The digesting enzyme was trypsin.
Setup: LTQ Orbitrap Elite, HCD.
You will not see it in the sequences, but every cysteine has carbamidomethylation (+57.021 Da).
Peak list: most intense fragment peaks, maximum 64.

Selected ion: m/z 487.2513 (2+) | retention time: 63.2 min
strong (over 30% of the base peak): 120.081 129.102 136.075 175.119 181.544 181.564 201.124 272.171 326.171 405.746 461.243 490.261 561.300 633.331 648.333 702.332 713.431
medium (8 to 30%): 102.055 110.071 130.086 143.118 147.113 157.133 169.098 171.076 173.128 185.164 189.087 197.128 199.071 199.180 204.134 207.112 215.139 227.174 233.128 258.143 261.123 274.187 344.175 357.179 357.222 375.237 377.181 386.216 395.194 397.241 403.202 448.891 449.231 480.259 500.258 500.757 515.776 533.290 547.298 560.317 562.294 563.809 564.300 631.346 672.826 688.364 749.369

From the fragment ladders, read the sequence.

Neutral precursor mass: 972.488 Da, from m/z 487.2513 at charge 2+.

The y series goes from the C-terminus, and its starting value is water plus a proton (19.018):
y1 175.119: +156.101 = R
y2 274.187: +99.068 = V
y3 375.237: +101.050 = T
y4 490.261: +115.024 = D
y5 561.300: +71.039 = A
y6 648.333: +87.033 = S
y7 749.369: +101.036 = T
Difference between MH+ and the last y ion: 224.13 = unidentified residues

Result: [224.13]TSADTVR, incomplete where a mass is shown.

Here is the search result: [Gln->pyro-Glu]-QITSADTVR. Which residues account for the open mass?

Gap 224.13 -> [Gln->pyro-Glu]-QI (224.116)
The whole peptide comes to 972.488 Da, against 972.488 measured.

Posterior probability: 99%
Peak identities:
175.12  y1
197.13  a2
207.11  b2-H2O
274.19  y2
326.17  b3
357.22  y3-H2O
375.24  y3
395.19  b4-H2O
490.26  y4
561.30  y5
648.33  y6
749.37  y7